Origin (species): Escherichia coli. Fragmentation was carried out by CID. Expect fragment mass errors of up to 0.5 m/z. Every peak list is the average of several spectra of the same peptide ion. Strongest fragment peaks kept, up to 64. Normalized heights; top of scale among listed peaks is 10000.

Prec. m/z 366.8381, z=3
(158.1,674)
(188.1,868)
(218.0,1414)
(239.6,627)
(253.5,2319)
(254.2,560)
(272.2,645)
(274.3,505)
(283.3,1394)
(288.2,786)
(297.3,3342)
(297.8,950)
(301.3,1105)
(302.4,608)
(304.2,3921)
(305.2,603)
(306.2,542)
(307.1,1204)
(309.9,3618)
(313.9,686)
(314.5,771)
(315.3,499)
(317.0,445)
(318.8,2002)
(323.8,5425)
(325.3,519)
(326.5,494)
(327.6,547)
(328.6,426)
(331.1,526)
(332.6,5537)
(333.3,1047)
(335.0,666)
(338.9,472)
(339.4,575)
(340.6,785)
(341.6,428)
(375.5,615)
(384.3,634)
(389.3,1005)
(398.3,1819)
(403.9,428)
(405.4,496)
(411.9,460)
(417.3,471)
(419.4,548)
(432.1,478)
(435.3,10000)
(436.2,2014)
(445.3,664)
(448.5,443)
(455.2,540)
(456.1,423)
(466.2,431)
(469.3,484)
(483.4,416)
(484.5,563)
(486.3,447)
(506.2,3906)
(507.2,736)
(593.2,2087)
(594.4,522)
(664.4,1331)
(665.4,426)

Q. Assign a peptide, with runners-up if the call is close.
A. GREYSAMER
Conf.: fairly confident, 95%

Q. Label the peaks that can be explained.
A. y2 at 304.2 | y3 at 435.3 | y3++ at 218.0 | b6 at 664.4 | b6++ at 332.6 | b7++ at 398.3 | y1-NH3 at 158.1 | b6-H2O++ at 323.8 | b7-H2O++ at 389.3 | y4++ or b4++ at 253.5 | y5++ or b5++ at 297.3 | y4 or b4 at 506.2 | y5 or b5 at 593.2 | y3 13C at 436.2 | b6 13C at 665.4